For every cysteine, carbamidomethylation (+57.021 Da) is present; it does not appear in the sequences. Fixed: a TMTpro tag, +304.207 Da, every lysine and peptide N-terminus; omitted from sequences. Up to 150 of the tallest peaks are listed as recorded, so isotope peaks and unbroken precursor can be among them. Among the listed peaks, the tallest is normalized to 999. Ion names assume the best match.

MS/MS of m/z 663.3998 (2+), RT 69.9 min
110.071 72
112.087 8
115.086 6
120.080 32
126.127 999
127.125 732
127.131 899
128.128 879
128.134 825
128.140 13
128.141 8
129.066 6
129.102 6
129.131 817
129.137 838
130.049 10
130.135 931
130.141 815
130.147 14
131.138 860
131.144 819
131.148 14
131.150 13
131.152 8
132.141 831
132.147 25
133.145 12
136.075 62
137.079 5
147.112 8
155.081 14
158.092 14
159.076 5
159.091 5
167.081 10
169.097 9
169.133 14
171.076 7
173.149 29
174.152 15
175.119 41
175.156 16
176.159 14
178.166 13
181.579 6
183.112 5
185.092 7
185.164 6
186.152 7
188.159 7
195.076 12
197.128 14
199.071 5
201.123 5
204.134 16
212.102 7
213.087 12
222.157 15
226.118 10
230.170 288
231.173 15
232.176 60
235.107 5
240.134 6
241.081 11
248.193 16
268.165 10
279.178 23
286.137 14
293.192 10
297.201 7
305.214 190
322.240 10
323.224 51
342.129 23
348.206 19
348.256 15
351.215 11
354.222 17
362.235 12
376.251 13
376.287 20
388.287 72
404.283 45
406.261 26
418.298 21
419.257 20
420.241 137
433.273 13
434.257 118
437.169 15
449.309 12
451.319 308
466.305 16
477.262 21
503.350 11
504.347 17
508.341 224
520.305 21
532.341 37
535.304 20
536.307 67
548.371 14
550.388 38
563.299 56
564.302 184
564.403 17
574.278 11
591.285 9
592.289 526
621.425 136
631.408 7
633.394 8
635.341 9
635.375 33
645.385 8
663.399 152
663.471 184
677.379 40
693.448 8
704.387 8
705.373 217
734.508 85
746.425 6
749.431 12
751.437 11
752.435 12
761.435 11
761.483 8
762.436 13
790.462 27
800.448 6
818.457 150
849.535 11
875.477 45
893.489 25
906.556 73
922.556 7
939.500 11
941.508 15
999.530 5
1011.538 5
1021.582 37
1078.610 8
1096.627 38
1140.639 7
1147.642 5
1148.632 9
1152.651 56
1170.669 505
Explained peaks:
126.127 → tag reporter
127.125 → tag reporter
127.131 → tag reporter
128.128 → tag reporter
128.134 → tag reporter
128.140 → tag reporter
128.141 → tag reporter
129.131 → tag reporter
129.137 → tag reporter
130.135 → tag reporter
130.141 → tag reporter
130.147 → tag reporter
131.138 → tag reporter
131.144 → tag reporter
131.148 → tag reporter
131.150 → tag reporter
131.152 → tag reporter
132.141 → tag reporter
132.147 → tag reporter
133.145 → tag reporter
286.137 → internal GDI
305.214 → cleaved tag
420.241 → b1
451.319 → y1
477.262 → b2
564.403 → y2
574.278 → b3-H2O
592.289 → b3
621.425 → y3
663.399 → precursor++
677.379 → a4
705.373 → b4
734.508 → y4
849.535 → y5
875.477 → b6
906.556 → y6
Ranked matches:
  DGDIGIK [65%]
  DGDGIIK [5%]
Precursor neutral mass: 1324.785 Da

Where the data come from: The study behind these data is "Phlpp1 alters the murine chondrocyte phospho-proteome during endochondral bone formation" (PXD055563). Source organism: Mus musculus. Protease for the digest: trypsin. Data were collected on Orbitrap Fusion Lumos.